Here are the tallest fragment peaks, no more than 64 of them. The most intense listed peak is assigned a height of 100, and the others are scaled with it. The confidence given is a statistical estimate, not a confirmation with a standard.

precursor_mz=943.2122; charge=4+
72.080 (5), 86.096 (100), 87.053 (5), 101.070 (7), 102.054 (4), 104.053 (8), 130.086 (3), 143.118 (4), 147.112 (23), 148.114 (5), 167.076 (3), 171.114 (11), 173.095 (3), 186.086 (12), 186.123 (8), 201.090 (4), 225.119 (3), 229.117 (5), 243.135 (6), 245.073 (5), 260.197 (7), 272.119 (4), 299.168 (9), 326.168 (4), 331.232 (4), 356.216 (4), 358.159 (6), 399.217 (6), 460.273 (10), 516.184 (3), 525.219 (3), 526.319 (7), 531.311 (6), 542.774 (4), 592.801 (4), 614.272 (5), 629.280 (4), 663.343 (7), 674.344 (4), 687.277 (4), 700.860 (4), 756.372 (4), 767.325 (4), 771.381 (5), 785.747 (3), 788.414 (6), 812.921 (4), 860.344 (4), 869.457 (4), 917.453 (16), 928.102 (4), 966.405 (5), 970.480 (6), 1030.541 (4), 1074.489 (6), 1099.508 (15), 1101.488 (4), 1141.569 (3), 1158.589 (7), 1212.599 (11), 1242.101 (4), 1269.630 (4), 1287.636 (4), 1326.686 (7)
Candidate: ELLGLDDIDDILGQIDEAAEMNVEQLEQEAEAIK (prob. 0.99)
PTMs: none
Error: +1.5 ppm
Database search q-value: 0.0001
Protein match: Phosphoesterase (hflC, I3R2N0)
Order not fixed by the main ion series: E1-L2, G4-L5, L12-V23, Q28-E29
Marked peaks: 147.112 y1, 260.197 y2, 331.232 y3, 460.273 y4, 531.311 y5, 788.414 y7, 917.453 y8, 1030.541 y9, 1158.589 y10, 1287.636 y11, 243.135 b2, 356.216 b3, 526.319 b5, 756.372 b7, 869.457 b8, 1099.508 b10, 1212.599 b11, 130.086 y1-17, 771.381 y7-17, 1141.569 y10-17, 1269.630 y11-18, 225.119 b2-18, 102.054 a1, 186.086 int(GQ), 229.117 int(LD), 299.168 int(LGQ), 358.159 int(IDE), 72.080 imm V, 86.096 imm L/I, 101.070 imm Q, 104.053 imm M, 148.114 y1 isotope

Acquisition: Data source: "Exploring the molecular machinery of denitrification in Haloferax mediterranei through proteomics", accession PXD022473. The analysed material came from Haloferax mediterranei ATCC 33500. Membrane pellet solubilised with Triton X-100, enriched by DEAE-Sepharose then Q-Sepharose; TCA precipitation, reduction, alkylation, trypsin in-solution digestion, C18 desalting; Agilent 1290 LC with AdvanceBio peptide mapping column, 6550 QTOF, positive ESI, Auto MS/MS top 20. Recorded for this sample: strain: R-4 (ATCC 33500); material: membrane fraction (detergent micelles); genotype: wild type; treatment: anaerobic with 50 mM nitrate (denitrifying); time: 6 days anaerobic incubation; medium: 20% salt water with 0.5% yeast extract; extract: Triton X-100 solubilised membrane proteins; method: reversed-phase peptide LC, positive ESI QTOF, Auto MS/MS. Digested with trypsin. Fragmentation: CID.